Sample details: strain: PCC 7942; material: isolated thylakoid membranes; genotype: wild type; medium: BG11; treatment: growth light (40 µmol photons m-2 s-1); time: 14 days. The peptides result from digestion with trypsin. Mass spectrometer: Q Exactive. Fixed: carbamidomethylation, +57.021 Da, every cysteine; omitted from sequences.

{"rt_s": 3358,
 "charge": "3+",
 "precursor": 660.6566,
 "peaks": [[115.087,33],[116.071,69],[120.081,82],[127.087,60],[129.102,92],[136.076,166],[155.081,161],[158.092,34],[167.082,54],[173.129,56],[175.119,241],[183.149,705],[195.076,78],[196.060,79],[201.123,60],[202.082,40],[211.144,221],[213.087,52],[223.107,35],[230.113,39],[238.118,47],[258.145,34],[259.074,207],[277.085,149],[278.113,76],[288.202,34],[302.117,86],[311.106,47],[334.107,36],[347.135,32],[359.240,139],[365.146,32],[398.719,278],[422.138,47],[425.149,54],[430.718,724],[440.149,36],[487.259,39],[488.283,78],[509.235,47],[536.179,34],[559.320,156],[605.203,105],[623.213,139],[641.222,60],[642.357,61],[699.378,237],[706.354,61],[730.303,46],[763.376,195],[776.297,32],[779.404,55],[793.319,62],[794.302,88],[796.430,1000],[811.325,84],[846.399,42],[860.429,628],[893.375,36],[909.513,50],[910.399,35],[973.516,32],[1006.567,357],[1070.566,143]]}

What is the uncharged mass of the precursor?
Result 1978.948 Da; calc: (m/z − 1.00728) × 3.

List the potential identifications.
EM[Oxidation]YNSLGVPLPGM[Oxidation]AEAIR
How sure: 99%
Other contenders: none

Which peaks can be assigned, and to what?
y8-CH4SO at 796.430 | y8²⁺ at 430.718 | int PL-CO at 183.149 | y8 at 860.429 | y10-CH4SO at 1006.567 | y8-CH4SO²⁺ at 398.719 | y1 at 175.119 | y7-CH4SO at 699.378 | int PL at 211.144 | b2-H2O at 259.074 | y7 at 763.376 | immonium Y at 136.076 | int PG at 155.081 | y5 at 559.320 | b2 at 277.085 | y10 at 1070.566 | y3 at 359.240 | b5-H2O at 623.213 | b7-NH3 at 794.302 | int PGM[Oxidation] at 302.117 | b7 at 811.325 | y4 at 488.283 | int YN at 278.113 | b7-H2O at 793.319 | y6-CH4SO at 642.357 | y6 at 706.354 | int PG-CO at 127.087 | b5 at 641.222 | int SL at 201.123 | int SL-CO at 173.129 | int M[Oxidation]YN at 425.149 | b2-CH4SO at 213.087 | y9-CH4SO at 909.513 | int M[Oxidation]Y at 311.106 | b3-H2O at 422.138 | b8-CH4SO at 846.399 | int NS at 202.082 | y9²⁺ at 487.259 | b8-NH3 at 893.375 | b3 at 440.149 | b8 at 910.399 | y1-NH3 at 158.092 | int SLG at 258.145 | y2 at 288.202 | b4-H2O at 536.179 | int YNS at 365.146 | y9 at 973.516 | int YNS-H2O at 347.135

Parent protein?
Allophycocyanin alpha-B chain (syc1273_d, P11390, Synechococcus sp.), residues 114 to 131.

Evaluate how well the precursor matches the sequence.
-0.6 ppm, based on a calculated m/z of 660.6570.

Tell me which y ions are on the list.
y1, y2, y3, y4, y5, y6, y7, y8, y9 and y10.

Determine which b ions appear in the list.
b2, b3, b5, b7 and b8.